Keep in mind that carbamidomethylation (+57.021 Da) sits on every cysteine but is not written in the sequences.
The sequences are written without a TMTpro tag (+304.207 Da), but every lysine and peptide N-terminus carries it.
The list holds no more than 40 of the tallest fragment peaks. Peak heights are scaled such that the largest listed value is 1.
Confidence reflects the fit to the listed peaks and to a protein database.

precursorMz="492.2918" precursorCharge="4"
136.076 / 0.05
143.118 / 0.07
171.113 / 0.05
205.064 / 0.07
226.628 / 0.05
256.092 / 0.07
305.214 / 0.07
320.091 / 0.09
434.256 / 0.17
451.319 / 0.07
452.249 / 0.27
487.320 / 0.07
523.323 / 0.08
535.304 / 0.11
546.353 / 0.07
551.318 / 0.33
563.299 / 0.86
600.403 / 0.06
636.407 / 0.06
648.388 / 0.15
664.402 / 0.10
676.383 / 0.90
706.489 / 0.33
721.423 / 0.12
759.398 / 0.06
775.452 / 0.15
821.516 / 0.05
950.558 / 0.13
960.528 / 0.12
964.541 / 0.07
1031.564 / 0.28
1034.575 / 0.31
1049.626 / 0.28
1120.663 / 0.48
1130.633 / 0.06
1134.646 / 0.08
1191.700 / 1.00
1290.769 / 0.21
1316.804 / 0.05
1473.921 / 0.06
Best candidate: EELVAAVEDVRK
Match confidence: secure
PTMs: only the fixed ones
Precursor mass error: -0.6 ppm
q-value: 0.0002
Residues whose order the peaks leave open: V10-R11
Peaks accounted for:
143.118 internal VA-CO
171.113 internal VA
305.214 cleaved tag
434.256 b1+
451.319 y1+
535.304 a2+
563.299 b2+
648.388 a3+
676.383 b3+
706.489 y3+
775.452 b4+
821.516 y4+
950.558 y5+
1049.626 y6+
1120.663 y7+
1191.700 y8+
1290.769 y9+

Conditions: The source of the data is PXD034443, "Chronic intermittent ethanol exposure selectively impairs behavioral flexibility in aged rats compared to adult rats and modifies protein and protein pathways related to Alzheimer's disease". The sample analysed here came from Rattus norvegicus. The proteins underwent trypsin digestion. Recorded on Q Exactive HF.